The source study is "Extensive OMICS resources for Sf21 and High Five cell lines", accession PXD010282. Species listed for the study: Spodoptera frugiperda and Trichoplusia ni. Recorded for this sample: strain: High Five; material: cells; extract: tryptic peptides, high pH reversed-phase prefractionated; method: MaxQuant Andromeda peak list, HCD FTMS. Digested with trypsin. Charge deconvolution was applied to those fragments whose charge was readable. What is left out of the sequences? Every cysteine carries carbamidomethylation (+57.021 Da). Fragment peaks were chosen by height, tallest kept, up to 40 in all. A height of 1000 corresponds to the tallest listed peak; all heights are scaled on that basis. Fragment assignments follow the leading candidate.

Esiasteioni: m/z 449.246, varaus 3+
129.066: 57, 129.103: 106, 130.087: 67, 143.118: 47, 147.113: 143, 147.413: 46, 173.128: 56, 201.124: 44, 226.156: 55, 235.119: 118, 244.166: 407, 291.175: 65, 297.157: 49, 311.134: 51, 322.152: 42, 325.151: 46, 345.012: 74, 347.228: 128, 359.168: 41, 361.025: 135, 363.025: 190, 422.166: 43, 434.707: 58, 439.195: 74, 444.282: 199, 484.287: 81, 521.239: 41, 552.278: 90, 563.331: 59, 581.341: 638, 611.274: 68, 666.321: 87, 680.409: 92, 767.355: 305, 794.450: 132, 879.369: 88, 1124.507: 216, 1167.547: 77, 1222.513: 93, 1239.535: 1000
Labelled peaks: 129.066 (b2), 129.103 (y1-H2O), 130.087 (y1-NH3), 147.113 (y1), 291.175 (y5++), 297.157 (a4), 311.134 (int. VD(-18.01)GG), 322.152 (int. PHS), 325.151 (b4), 347.228 (y3), 439.195 (b6), 484.287 (y4), 552.278 (b7), 563.331 (y5-H2O), 581.341 (y5), 666.321 (b8), 680.409 (y6), 794.450 (y7)
Candidate: GAVD(-18.01)GGLNVPHSIK
ID confidence: 85%
Other contenders: n/a
Modified residues: dehydration on D4; Chemical formula: C59H96N18O18; Monoisotopic mass: 1344.7150 Da; Share of listed intensity explained: 37%; Cleavages seen: 9 of 13; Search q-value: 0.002; Order taken from the database: G1-A2, V3-D4, S12-I13